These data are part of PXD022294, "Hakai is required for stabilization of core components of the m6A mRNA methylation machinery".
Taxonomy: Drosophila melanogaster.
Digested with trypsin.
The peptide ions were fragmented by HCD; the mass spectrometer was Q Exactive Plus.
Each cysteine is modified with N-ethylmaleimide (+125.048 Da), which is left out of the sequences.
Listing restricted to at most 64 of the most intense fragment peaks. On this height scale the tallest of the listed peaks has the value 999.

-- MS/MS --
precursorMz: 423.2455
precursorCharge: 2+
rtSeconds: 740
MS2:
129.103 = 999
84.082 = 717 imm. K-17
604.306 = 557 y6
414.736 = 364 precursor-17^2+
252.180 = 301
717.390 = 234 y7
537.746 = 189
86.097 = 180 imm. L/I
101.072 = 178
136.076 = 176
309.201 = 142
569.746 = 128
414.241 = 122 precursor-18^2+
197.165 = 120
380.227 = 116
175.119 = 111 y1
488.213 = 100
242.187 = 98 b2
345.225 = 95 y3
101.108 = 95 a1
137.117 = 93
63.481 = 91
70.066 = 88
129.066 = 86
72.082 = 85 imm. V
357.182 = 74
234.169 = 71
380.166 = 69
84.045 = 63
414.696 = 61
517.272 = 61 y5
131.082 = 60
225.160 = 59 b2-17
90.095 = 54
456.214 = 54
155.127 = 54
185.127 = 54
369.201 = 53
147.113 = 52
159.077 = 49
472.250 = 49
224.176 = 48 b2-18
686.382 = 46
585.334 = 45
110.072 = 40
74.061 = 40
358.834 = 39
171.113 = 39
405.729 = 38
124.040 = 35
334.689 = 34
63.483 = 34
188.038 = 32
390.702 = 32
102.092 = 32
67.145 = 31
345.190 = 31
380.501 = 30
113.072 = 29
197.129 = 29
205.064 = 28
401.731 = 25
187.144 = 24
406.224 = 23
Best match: KLSGDVAR (0.99)
Modifications: none; Formula: C35H64N12O12; Monoisotopic mass: 844.4767 Da; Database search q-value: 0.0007; Protein match: Mechanosensitive cation channel Tmem63 (Tmem63, Q6NP91); Position in protein: 327-334; Organism: Drosophila melanogaster